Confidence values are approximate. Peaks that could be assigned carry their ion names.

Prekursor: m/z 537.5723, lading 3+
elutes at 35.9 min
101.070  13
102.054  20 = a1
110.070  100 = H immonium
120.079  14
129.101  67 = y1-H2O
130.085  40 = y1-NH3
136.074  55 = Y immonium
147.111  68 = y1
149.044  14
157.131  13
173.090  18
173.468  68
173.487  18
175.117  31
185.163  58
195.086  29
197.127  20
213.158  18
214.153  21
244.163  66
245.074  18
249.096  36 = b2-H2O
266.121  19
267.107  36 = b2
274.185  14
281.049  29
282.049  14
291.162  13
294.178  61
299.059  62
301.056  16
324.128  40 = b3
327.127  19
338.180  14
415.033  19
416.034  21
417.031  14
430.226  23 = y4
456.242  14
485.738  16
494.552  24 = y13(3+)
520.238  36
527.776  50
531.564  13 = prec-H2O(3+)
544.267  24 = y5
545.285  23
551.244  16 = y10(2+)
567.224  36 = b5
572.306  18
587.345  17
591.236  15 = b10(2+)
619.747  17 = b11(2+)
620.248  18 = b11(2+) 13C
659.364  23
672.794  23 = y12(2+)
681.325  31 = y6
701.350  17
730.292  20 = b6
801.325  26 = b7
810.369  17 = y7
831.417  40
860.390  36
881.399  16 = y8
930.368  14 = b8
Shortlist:
1. [+42.0106]-SHGWGYAEHNGPEK	99%
Chemical formula: C71H95N21O23 | Error: +2.5 ppm | Explained intensity: 44% | Neutral mass: 1609.695 Da | Order taken from the database: P12-E13

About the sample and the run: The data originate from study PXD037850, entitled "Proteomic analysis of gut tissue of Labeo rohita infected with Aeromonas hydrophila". Organism of origin: Labeo rohita. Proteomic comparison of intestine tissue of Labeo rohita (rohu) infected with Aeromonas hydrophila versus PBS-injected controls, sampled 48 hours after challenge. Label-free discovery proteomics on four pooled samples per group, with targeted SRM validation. Recorded for this sample: material: intestine tissue; treatment: vehicle (PBS injection); time: 48 hours post infection. The protein sample was treated with trypsin for digestion. Which instrument and fragmentation? Orbitrap Fusion and HCD.